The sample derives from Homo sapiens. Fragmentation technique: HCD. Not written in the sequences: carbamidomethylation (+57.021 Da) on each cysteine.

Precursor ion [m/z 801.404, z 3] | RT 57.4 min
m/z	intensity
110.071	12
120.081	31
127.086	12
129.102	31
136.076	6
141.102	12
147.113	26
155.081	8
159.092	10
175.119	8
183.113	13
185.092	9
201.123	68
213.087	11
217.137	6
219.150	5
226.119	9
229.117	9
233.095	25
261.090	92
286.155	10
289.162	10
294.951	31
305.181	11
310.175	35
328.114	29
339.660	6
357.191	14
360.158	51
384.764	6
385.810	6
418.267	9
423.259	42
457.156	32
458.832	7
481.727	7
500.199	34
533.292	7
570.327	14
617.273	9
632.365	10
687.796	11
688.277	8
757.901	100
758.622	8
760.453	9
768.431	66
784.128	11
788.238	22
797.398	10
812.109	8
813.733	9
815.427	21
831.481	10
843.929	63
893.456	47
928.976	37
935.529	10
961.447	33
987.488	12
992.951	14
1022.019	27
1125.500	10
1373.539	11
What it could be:
1. MEVWAVGDPSEEQLAKGN(deam)KSIL (fairly high, 90%)
Matched intensity: 39%
Cleavages seen: 10 of 21
Protein match: MTOR-associated protein MEAK7 (MEAK7, Q6P9B6)
Taxon: Homo sapiens
Neutral mass: 2401.190 Da
Peak labels: y6 632.365, y7 760.453, y8 831.481, y14²⁺ 757.901, y15²⁺ 815.427, y16²⁺ 843.929, y17²⁺ 893.456, y18²⁺ 928.976, y19²⁺ 1022.019, b2 261.090, b3 360.158, b5 617.273, a2 233.095, internal VWA 357.191, W immonium 159.092